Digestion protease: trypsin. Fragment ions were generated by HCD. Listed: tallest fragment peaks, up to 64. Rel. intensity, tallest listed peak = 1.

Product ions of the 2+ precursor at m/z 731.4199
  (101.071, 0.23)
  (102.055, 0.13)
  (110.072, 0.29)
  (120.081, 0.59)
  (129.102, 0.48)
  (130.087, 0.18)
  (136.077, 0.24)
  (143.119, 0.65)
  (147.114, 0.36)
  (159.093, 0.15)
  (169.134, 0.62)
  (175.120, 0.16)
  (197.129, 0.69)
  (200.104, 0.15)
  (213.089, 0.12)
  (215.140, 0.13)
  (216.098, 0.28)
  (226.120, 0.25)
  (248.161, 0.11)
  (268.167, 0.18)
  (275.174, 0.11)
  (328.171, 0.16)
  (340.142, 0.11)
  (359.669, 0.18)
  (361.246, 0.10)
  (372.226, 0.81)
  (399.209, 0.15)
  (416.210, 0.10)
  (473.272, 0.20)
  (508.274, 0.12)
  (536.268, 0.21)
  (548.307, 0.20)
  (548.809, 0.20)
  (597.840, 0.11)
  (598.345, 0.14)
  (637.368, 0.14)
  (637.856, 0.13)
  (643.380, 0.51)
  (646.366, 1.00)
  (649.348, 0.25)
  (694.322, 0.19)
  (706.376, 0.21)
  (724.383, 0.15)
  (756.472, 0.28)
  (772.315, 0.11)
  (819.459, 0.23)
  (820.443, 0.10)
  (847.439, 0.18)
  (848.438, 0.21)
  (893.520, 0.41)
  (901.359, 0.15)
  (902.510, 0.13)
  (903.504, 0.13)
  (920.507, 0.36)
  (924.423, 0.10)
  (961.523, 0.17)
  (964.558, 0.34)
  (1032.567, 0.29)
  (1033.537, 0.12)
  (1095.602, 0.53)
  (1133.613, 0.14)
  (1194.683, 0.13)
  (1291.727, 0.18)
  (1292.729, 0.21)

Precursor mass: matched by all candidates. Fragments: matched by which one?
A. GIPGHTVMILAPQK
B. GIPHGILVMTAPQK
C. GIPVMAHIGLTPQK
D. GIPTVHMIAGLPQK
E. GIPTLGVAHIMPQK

(C)

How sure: secure
Explained peaks:
646.37 → y12^2+
372.23 → y3
197.13 → int(PV)
143.12 → a2
169.13 → int(PV-CO)
1095.60 → y10
643.38 → y6
129.10 → y1-H2O
893.52 → y8
147.11 → y1
964.56 → y9
110.07 → imm. H
756.47 → y7
649.35 → int(PVMAHI)
226.12 → int(PQ)
101.07 → imm. Q
819.46 → b8
536.27 → int(PVMAH)
1292.73 → y12 13C
706.38 → b7
548.81 → y10^2+ 13C
548.31 → y10^2+
473.27 → y4
268.17 → b3
130.09 → y1-NH3
1291.73 → y12
328.17 → int(PVM)
399.21 → int(PVMA)
598.35 → y11^2+ 13C
637.37 → y12-H2O^2+
1194.68 → y11
215.14 → int(LT)
637.86 → y12-NH3^2+
275.17 → y2
597.84 → y11^2+